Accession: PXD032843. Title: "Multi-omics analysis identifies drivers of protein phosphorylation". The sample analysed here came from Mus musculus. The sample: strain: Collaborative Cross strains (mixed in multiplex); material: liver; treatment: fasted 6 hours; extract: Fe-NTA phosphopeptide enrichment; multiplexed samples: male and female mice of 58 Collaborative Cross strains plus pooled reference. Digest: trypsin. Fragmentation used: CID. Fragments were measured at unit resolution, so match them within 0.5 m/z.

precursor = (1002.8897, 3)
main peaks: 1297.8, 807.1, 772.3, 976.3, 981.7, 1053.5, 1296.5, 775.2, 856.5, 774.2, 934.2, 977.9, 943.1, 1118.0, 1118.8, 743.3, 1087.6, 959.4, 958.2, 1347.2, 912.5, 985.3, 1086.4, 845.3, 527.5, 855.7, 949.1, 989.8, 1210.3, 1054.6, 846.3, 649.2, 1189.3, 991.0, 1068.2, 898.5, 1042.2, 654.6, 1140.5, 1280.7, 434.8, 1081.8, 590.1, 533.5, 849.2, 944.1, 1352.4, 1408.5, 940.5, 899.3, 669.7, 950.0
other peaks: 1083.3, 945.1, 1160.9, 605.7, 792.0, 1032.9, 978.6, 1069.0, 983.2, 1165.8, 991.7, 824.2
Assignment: (+229.16)-K(+229.16)VS(+79.97)LVLEQM(+15.99)QPLGALAGQAELTR
Probability correct: 99%
Modifications: a TMT 6/10/11-plex tag on the N-terminus, a TMT 6/10/11-plex tag on K1, phosphorylation on S3 and oxidation on M9; Chemical formula: C123[13C]8H227N32[15N]2O41PS; Monoisotopic mass: 3005.6390 Da; Mass error: +2.7 ppm; Share of listed intensity explained: 27%; Bonds covered: 10 of 22; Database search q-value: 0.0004; Organism: Mus musculus; Observed mass: 3005.647 Da; Order taken from the database: S3-V5, L6-M9, P11-L12, G17-R23
Fragment ions: 774.2: y7, 845.3: y8, 958.2: y9, 1086.4: y11, 1296.5: y13, 649.2: y13^2, 1160.9: y21^2, 1210.3: y22^2, 533.5: b5^2, 792.0: b9^2, 989.8: b13^2, 1081.8: b15^2, 434.8: b4-98^2, 605.7: b7-98^2, 807.1: b10-98^2, 940.5: b13-98^2, 1032.9: b15-98^2, 855.7: b10^2 or b11-98^2